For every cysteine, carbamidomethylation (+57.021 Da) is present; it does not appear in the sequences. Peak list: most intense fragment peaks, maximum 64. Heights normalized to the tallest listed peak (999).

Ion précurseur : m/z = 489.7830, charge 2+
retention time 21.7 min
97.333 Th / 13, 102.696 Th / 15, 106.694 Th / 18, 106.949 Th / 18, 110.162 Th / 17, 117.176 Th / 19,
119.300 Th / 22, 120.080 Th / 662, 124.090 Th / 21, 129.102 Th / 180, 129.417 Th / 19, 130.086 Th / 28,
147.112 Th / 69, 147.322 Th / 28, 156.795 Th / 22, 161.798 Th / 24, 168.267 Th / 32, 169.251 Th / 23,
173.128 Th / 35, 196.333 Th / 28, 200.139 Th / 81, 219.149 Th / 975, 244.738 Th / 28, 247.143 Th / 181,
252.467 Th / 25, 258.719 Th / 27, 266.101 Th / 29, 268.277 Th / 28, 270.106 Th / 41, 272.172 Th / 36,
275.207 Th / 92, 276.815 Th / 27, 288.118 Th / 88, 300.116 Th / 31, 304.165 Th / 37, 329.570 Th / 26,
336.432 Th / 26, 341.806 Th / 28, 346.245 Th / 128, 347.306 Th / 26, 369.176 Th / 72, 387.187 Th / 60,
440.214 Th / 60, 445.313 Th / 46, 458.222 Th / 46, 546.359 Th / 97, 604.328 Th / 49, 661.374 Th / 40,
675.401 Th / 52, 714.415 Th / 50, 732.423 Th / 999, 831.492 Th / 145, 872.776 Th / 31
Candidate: FVGETVAKK
Reliability: very high, 99%
Theoretical neutral mass: 977.5546 Da
Matched intensity: 80%
Peak labels: immonium F (120.08); y_1-H2O (129.10); y_1-NH3 (130.09); y_1 (147.11); internal-AK (200.14); a_2 (219.15); b_2 (247.14); internal-GET-H2O (270.11); y_2 (275.21); internal-GET (288.12); b_3 (304.17); y_3 (346.25); internal-VGET (387.19); y_4 (445.31); y_5 (546.36); y_6 (675.40); y_7-H2O (714.42); y_7 (732.42); y_8 (831.49)

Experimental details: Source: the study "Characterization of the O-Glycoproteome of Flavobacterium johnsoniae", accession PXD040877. The biological source of the sample is Flavobacterium johnsoniae UW101. The sample: strain: UW101; extract: SDS-PAGE gel bands, trypsin digest. The enzyme used for digestion was trypsin. The instrument was Orbitrap Fusion Lumos.